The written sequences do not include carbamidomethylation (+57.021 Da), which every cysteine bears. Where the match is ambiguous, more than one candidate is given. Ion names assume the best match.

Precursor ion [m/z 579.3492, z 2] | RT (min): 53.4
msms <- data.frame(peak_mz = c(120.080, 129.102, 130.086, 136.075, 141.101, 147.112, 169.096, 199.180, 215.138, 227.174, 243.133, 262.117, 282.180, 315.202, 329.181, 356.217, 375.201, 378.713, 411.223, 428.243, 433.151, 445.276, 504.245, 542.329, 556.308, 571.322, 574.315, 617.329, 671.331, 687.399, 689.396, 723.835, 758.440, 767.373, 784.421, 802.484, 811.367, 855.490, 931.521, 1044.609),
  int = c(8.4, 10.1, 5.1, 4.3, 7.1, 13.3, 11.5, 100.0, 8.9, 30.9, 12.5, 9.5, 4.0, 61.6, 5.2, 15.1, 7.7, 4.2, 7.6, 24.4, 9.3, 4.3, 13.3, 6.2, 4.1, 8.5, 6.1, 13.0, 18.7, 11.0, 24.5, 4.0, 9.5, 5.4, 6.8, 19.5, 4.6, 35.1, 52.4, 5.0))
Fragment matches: 147.112 = y1; 315.202 = y3; 542.329 = y5; 689.396 = y6; 802.484 = y7; 931.521 = y8; 1044.609 = y9; 227.174 = b2; 356.217 = b3; 129.102 = y1-H2O; 130.086 = y1-NH3; 199.180 = a2; 141.101 = internal PA-CO; 169.096 = internal PA; 215.138 = internal IE-CO; 243.133 = internal IE; 262.117 = internal FN; 282.180 = internal IPA; 375.201 = internal IFN; 504.245 = internal EIFN; 120.080 = F immonium
Assignment: LIEIFNIPAK (confidence 99%)
Formula: C56H92N12O14 | Calculated monoisotopic mass: 1156.6856 Da | Precursor mass error: -1.5 ppm | Bonds covered: 7 of 9 | Protein match: Serine/threonine-protein kinase par-4 (par-4, Q9GN62) | Order not shown by the fragments: N6-I7, P8-A9

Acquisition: Sample organism: Caenorhabditis elegans. Digestion of the proteins employed trypsin. Instrument: Orbitrap Exploris 480, HCD.